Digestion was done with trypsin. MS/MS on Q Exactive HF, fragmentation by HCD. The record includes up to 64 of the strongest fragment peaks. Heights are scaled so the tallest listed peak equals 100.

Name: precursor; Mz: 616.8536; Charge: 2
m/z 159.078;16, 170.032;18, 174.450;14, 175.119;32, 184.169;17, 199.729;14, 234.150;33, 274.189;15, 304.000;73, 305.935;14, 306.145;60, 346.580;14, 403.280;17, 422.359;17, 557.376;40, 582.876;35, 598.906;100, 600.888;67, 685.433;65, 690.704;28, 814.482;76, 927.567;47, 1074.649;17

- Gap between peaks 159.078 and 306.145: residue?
  The gap comes to 147.067. The residue that fits is phenylalanine (F), residue mass 147.068.

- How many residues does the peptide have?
  It contains 11 residues.

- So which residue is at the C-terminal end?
  It is arginine (R).

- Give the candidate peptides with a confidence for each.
  TGFLEQGLLVR
Certainty: very high
Close rivals: none

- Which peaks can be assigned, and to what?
  159.078 b2 | 175.119 y1 | 274.189 y2 | 306.145 b3 | 557.376 y5 | 685.433 y6 | 814.482 y7 | 927.567 y8 | 1074.649 y9

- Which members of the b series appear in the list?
  b2 and b3.